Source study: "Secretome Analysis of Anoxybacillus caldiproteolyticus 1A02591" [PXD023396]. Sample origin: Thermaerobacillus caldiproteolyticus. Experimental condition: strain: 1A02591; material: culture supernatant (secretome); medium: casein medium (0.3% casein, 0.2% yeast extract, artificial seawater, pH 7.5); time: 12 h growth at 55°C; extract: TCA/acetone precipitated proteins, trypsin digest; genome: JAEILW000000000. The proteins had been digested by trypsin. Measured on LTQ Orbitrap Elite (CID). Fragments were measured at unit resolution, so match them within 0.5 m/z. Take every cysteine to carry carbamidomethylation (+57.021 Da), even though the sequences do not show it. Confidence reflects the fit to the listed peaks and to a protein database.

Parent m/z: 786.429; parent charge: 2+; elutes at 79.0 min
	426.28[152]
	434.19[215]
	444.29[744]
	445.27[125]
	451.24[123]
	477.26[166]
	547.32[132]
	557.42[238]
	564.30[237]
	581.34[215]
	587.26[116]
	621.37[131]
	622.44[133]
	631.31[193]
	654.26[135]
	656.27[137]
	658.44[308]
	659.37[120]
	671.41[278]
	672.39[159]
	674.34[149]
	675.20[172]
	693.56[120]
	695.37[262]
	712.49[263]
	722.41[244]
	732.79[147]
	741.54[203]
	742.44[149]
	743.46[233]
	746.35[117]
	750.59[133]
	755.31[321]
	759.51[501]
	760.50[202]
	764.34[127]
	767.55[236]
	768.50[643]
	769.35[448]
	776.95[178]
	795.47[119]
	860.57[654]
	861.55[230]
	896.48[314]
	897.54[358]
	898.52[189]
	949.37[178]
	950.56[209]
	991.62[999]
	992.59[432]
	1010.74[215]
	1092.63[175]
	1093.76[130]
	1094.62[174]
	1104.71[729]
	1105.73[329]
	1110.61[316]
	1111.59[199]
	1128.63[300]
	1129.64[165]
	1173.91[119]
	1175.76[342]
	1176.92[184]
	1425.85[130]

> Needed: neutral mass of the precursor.
Neutral mass = 2 × (m/z − 1.00728) = 1570.843 Da.

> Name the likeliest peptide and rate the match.
GPNQALMTTTLPTVK (confidence 99%)

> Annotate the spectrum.
- y9, 991.62
- y4, 444.29
- y10, 1104.71
- y8, 860.57
- y7, 759.51
- y9 iso1, 992.59
- y11, 1175.76
- y10 iso1, 1105.73
- b11-H2O, 1110.61
- b9-H2O, 896.48
- y6, 658.44
- b11, 1128.63
- b7, 712.49
- b7-NH3, 695.37
- y5, 557.42
- b6-NH3, 564.30
- y8 iso1, 861.55
- b6, 581.34
- y7-H2O, 741.54
- y7 iso1, 760.50
- y11 iso1, 1176.92
- b11 iso1, 1129.64
- y4-H2O, 426.28
- b14, 1425.85
- y4 iso1, 445.27
- b5-NH3, 451.24
- y6 iso1, 659.37
- b8-H2O, 795.47

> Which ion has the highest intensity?
The identity of the m/z 991.62 peak is y9: the last 9 residues (MTTTLPTVK), charge 1+.

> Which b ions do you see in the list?
b6, b7, b11 and b14.